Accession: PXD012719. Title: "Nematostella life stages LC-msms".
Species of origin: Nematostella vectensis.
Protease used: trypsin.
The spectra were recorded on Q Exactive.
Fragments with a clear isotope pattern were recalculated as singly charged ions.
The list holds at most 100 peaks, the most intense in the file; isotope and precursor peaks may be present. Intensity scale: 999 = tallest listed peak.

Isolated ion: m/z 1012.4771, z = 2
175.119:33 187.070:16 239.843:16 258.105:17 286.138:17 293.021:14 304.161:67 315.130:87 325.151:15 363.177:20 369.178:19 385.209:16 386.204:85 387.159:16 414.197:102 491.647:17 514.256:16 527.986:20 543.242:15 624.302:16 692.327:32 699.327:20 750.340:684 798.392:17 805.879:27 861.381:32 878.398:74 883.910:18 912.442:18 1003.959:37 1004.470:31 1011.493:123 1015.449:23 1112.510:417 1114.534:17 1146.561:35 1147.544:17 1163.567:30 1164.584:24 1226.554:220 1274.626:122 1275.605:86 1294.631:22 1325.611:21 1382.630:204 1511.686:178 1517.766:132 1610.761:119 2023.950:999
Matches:
1) GAEGVVEGVNPHQPGYEER [very strong]
Theoretical neutral mass: 2022.9395 Da
Mass error: +0.1 ppm
Intensity explained: 85%
Bond coverage: 13 of 18
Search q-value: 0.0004
Organism: Nematostella vectensis
Neutral mass: 2022.940 Da
Order not fixed by the main ion series: G1-E3, P14-E17
Ions assigned:
mz,ion
175.119,y1
187.070,int. EG
258.105,b3
286.138,int. EGV
304.161,y2
315.130,b4
363.177,int. PHQ
385.209,int. EGVV
386.204,a5
414.197,b5
624.302,b7-H2O
699.327,b8
750.340,y6
798.392,b9
805.879,y14(2+)
861.381,y7-NH3
878.398,y7
883.910,y16(2+)
912.442,b10
1003.959,precursor-NH3(2+)
1015.449,y8
1112.510,y9
1146.561,b12
1226.554,y10
1274.626,b13
1325.611,y11
1382.630,y12
1511.686,y13
1610.761,y14
2023.950,precursor